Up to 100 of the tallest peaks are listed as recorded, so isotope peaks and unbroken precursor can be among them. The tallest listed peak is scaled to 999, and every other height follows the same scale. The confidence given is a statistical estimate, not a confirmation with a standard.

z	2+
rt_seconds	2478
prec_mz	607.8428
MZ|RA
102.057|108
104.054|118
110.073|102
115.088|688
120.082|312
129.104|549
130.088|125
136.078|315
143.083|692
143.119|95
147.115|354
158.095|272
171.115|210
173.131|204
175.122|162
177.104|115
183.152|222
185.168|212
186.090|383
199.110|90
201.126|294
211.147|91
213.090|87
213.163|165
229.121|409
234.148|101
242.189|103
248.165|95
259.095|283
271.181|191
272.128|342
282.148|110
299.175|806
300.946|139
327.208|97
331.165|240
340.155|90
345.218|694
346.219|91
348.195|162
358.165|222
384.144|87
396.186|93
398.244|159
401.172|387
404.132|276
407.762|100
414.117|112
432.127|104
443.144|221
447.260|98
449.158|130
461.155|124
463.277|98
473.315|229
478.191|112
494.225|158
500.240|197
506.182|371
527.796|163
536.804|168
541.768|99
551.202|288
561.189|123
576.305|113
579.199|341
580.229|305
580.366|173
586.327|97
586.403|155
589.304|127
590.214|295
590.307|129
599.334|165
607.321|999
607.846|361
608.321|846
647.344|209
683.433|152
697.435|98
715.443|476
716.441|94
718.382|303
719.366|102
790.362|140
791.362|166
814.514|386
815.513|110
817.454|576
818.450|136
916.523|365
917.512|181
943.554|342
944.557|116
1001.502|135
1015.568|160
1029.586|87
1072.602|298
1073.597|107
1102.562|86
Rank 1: (carb)-VEEVELKPTK [90%]
Mods: carbamylation on the N-terminus
Molecular formula: C53H91N13O19
Precursor error: +12.9 ppm
Backbone bonds with an ion: 9 of 9
Measured neutral mass: 1213.671 Da
Residues the ladder does not order: none
Marked peaks: y1+ = 147.115, y2+ = 248.165, y3+ = 345.218, y4+ = 473.315, y5+ = 586.403, y6+ = 715.443, y7+ = 814.514, y7++ = 407.762, y8+ = 943.554, y9+ = 1072.602, y9++ = 536.804, b1+ = 143.083, b2+ = 272.128, b3+ = 401.172, b4+ = 500.240, y1-H2O+ = 129.104, y1-NH3+ = 130.088, y3-H2O+ = 327.208, y6-H2O+ = 697.435, y8-H2O++ = 463.277, y9-H2O++ = 527.796, a1+ = 115.088, precursor-NH3++ = 599.334, precursor++ = 607.846, int. EEV-H2O = 340.155, int. EEV = 358.165, Imm-E = 102.057, y3+ isotope = 346.219, y6+ isotope = 716.441, y7+ isotope = 815.513, y8+ isotope = 944.557, y9+ isotope = 1073.597

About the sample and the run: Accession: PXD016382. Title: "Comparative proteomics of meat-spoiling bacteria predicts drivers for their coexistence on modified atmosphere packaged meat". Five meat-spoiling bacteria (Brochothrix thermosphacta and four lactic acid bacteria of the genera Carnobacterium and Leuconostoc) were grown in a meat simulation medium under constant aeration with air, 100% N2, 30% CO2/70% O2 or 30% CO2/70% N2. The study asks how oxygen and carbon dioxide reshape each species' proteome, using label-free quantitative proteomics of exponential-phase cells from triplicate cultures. Recorded for this sample: material: bacterial cells; medium: meat simulation medium; time: exponential growth phase. The protease here was trypsin. Acquisition details: instrument Q Exactive HF-X, fragmentation HCD.